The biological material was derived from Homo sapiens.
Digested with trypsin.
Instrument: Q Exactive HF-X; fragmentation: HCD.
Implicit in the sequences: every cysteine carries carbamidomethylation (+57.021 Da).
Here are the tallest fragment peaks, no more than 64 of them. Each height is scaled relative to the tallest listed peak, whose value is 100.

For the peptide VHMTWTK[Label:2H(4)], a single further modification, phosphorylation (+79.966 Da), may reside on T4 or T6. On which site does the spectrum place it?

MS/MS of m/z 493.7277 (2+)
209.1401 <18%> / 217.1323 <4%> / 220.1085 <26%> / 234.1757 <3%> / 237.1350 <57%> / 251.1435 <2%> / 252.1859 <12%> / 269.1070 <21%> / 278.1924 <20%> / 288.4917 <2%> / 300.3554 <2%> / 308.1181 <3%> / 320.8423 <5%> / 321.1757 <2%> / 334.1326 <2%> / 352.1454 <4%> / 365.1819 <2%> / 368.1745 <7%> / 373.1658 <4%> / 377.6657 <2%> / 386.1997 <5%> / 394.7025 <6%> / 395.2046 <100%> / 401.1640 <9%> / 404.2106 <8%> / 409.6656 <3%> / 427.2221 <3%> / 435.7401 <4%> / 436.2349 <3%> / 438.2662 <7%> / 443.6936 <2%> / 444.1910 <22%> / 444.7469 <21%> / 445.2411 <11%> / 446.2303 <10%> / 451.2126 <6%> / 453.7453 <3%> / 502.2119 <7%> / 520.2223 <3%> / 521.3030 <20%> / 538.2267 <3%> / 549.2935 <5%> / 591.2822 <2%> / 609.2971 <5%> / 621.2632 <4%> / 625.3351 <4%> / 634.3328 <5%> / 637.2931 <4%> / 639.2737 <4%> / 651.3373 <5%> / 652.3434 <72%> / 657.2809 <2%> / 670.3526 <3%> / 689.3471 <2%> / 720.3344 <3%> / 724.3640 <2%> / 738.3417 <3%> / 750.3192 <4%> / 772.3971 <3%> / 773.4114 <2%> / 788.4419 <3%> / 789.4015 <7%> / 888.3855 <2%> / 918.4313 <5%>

The modification is assigned to T4: VHMT[Phospho]WTK[Label:2H(4)]. On the basis of y2 at 252.1859 and y3 at 438.2662, the site that fits is T4, not T6.

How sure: 0.99
Ion assignments:
- 395.20: y6-H3PO4²⁺
- 652.34: y5-H3PO4
- 237.14: b2
- 444.19: y6²⁺
- 269.11: internal HM
- 521.30: y4-H3PO4
- 209.14: a2
- 252.19: y2
- 438.27: y3
- 368.17: b3
- 789.40: y6-H3PO4
- 451.21: b4-H3PO4
- 637.29: b5-H3PO4
- 750.32: y5
- 738.34: b6-H3PO4
- 234.18: y2-H2O